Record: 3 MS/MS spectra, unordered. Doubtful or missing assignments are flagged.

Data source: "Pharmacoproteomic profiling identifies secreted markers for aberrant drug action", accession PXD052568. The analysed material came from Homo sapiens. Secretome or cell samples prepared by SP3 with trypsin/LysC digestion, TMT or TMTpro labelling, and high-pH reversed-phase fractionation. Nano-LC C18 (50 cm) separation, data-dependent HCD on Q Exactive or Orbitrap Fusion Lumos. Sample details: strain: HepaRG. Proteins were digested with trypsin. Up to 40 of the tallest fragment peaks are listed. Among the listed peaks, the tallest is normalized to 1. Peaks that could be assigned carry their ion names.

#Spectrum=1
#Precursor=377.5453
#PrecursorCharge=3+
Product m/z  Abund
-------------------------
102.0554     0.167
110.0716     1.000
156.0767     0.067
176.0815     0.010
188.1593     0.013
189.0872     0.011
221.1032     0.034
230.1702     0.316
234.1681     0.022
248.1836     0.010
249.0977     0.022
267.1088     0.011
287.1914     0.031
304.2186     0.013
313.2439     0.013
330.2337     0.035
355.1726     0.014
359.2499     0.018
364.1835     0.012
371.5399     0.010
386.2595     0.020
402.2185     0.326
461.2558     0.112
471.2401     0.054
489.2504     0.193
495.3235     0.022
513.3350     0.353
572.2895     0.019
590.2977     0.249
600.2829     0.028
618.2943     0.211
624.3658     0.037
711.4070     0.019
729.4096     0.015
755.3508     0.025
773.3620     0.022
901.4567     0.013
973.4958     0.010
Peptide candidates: not identified

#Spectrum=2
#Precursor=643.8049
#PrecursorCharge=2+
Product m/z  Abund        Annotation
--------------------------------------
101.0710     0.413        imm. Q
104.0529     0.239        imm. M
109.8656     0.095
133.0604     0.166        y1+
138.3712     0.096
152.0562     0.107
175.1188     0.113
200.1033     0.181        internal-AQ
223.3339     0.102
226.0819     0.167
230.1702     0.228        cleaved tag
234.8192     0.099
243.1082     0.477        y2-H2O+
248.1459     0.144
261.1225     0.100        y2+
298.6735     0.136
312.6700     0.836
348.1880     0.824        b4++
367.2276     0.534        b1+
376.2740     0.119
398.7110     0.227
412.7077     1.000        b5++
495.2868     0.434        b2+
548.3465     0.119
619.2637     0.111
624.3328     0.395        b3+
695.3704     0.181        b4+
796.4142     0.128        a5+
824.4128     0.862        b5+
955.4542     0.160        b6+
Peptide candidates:
1) [TMT6plex]-HQEAEMAQN | 0.99
Calculated monoisotopic mass: 1285.5924 Da
Backbone bonds with an ion: 8 of 8
Protein: Catenin beta-1 (CTNNB1, P35222)
Protein positions: 475-483
Termini: one end was not made by the enzyme

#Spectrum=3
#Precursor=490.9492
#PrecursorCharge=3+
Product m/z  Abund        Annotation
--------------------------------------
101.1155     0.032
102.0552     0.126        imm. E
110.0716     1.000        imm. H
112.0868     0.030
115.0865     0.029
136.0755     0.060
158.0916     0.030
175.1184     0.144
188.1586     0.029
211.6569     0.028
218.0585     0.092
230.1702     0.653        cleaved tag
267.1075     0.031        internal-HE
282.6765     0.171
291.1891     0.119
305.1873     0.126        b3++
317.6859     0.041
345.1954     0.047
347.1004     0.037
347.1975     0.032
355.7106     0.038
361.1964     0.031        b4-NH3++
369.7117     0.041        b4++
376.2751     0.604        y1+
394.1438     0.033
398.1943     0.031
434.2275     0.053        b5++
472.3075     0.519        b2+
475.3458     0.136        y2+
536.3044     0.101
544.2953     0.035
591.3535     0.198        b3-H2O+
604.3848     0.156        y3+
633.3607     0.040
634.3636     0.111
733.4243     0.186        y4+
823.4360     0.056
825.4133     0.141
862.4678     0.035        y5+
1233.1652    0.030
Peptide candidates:
1) K[TMT6plex]NHEEEVK[TMT6plex] | 0.85
2) [TMT6plex]-KNHEEEVK[TMT6plex] | 0.05
The site of the modification is ambiguous.
Calculated monoisotopic mass: 1469.8244 Da
Backbone bonds with an ion: 6 of 7
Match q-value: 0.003
Protein: Keratin, type I cytoskeletal 18 (KRT18, P05783)
Protein positions: 215-222